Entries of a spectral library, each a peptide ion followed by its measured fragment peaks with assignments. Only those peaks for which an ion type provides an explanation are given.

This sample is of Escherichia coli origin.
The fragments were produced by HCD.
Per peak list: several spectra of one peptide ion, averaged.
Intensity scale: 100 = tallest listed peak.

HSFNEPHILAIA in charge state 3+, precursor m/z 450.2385
(110.07 : 32.4) "imm H"
(120.08 : 8.3) "imm F"
(199.18 : 1.4) "IL-CO internal"
(203.14 : 2.2) "y2"
(207.12 : 4.5) "PH-CO internal"
(225.10 : 7.3) "b2"
(227.18 : 1.4) "IL internal"
(235.12 : 4.1) "PH internal"
(416.18 : 10.6) "b7-H2O^2"
(425.19 : 100.0) "b7^2"
(461.29 : 1.4) "PHIL internal"
(472.72 : 5.9) "b8-H2O^2"
(481.73 : 41.6) "b8^2"
(486.21 : 1.6) "b4"
(529.26 : 3.7) "b9-H2O^2"
(532.33 : 2.4) "PHILA internal"
(538.27 : 20.6) "b9^2"
(564.78 : 1.5) "b10-H2O^2"
(573.79 : 9.8) "b10^2"
(597.24 : 3.3) "b5-H2O"
(615.25 : 13.3) "b5"
(712.30 : 8.5) "b6"
(831.35 : 1.4) "b7-H2O"
(849.37 : 9.6) "b7"
Estimated confidence: confident, 99%

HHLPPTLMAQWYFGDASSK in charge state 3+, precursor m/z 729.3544
(120.08 : 20.0) "imm F"
(129.10 : 6.1) "y1-H2O"
(136.08 : 50.0) "imm Y"
(147.11 : 6.0) "y1"
(159.09 : 100.0) "imm W"
(200.10 : 8.8) "AQ internal"
(234.15 : 11.3) "y2"
(274.10 : 5.1) "DAS internal"
(278.15 : 10.3) "PPT-H2O internal"
(296.16 : 7.1) "PPT internal"
(320.13 : 6.5) "FGD internal"
(321.18 : 16.2) "y3"
(392.21 : 22.3) "y4"
(507.24 : 7.0) "y5"
(540.29 : 6.9) "PPTLM internal"
(564.26 : 45.3) "y6"
(611.32 : 9.8) "PPTLMA internal"
(612.32 : 4.3) "PPTLMA internal isotope"
(693.32 : 4.0) "y7-H2O"
(711.33 : 69.6) "y7"
(874.40 : 45.8) "y8"
(1060.48 : 22.4) "y9"
(1171.52 : 5.1) "y10-NH3"
Estimated confidence: confident, 99%